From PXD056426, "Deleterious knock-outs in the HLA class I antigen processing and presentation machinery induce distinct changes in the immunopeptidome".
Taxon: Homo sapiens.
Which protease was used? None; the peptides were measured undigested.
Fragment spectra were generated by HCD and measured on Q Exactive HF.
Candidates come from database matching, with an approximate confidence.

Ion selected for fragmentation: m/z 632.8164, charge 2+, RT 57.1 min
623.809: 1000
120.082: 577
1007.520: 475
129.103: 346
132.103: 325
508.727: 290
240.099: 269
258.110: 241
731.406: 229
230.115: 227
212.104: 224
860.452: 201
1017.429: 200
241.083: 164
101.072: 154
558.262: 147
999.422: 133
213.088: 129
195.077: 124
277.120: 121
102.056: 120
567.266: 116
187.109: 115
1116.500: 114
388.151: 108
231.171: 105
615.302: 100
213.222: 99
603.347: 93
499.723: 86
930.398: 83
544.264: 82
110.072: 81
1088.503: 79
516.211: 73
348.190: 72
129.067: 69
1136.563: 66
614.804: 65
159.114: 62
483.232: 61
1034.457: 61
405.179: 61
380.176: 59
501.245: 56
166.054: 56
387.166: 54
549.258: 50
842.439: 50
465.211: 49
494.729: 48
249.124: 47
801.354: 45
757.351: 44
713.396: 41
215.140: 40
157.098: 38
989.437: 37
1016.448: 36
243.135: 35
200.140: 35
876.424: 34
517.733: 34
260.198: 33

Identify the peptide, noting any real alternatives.
1. QEFEQRESVL (very high)

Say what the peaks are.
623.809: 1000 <parent-H2O(2+)>
120.082: 577 <immonium F>
1007.520: 475 <y8>
129.103: 346 <n/a>
132.103: 325 <y1>
508.727: 290 <b8-H2O(2+)>
240.099: 269 <b2-H2O>
258.110: 241 <b2>
731.406: 229 <y6>
230.115: 227 <a2>
212.104: 224 <n/a>
860.452: 201 <y7>
1017.429: 200 <b8-NH3>
241.083: 164 <b2-NH3>
101.072: 154 <a1>
558.262: 147 <b9-H2O(2+)>
999.422: 133 <n/a>
213.088: 129 <n/a>
195.077: 124 <n/a>
277.120: 121 <int EF>
102.056: 120 <immonium E>
567.266: 116 <b9(2+)>
187.109: 115 <int SV>
1116.500: 114 <b9-NH3>
388.151: 108 <b3-NH3>
231.171: 105 <y2>
615.302: 100 <n/a>
213.222: 99 <n/a>
603.347: 93 <y5>
499.723: 86 <n/a>
930.398: 83 <b7-NH3>
544.264: 82 <n/a>
110.072: 81 <n/a>
1088.503: 79 <n/a>
516.211: 73 <b4-H2O>
348.190: 72 <n/a>
129.067: 69 <n/a>
1136.563: 66 <y9>
614.804: 65 <n/a>
159.114: 62 <int SV-CO>
483.232: 61 <n/a>
1034.457: 61 <b8>
405.179: 61 <b3>
380.176: 59 <n/a>
501.245: 56 <int QRES>
166.054: 56 <n/a>
387.166: 54 <b3-H2O>
549.258: 50 <n/a>
842.439: 50 <y7-H2O>
465.211: 49 <b7-H2O(2+)>
494.729: 48 <n/a>
249.124: 47 <int EF-CO>
801.354: 45 <b6-NH3>
757.351: 44 <n/a>
713.396: 41 <y6-H2O>
215.140: 40 <n/a>
157.098: 38 <n/a>
989.437: 37 <n/a>
1016.448: 36 <b8-H2O>
243.135: 35 <n/a>
200.140: 35 <n/a>
876.424: 34 <n/a>
517.733: 34 <b8(2+)>
260.198: 33 <n/a>

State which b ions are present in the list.
b2, b3, b8 and b9.

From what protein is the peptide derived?
Centlein (CNTLN, Q9NXG0), residues 174 to 183.